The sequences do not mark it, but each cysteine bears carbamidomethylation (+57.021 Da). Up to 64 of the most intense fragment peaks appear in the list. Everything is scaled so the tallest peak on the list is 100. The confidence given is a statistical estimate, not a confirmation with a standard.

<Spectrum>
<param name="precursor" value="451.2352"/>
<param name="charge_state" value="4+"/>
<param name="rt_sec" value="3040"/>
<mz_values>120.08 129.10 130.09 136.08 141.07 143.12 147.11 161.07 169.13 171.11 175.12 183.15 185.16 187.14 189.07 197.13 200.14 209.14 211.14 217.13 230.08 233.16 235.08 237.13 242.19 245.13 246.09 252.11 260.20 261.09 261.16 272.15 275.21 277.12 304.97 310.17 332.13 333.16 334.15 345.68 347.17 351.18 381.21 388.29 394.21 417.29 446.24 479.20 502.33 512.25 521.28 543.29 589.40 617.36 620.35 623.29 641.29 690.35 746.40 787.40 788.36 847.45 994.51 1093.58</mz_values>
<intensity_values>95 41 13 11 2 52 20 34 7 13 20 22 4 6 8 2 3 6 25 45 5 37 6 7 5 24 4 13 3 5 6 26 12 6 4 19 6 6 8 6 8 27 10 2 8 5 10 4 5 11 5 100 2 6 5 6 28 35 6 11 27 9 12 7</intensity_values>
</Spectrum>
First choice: GMGLVNHVFTEDNLKK
Certainty: 0.99
Modified residues: none | Calculated monoisotopic mass: 1800.9193 Da | Mass error: -4.2 ppm | Explained intensity: 31% | Bonds covered: 11 of 15 | Protein match: Amidophosphoribosyltransferase (Ppat, Q8CIH9) | Species: Mus musculus | Measured neutral mass: 1800.912 Da
Assigned peaks: 120.08 immonium F, 129.10 y1-H2O, 161.07 a2, 351.18 internal VNH, 147.11 y1, 130.09 y1-NH3, 275.21 y2, 994.51 y8, 847.45 y7, 189.07 b2, 1093.58 y9, 617.36 y5, 746.40 y6, 502.33 y4, 246.09 b3, 388.29 y3
Likely co-fragmented peptide: LFEMAYK, charge 2, m/z 451.23; its peaks: 261.16 b2, 310.17 y2, 381.21 y3, 512.25 y4, 641.29 y5, 788.36 y6

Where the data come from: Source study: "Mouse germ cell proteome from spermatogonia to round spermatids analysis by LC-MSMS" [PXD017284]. Derived from Mus musculus. The protease used was trypsin. Mass spectrometer: Q Exactive HF. Fragmentation method: HCD.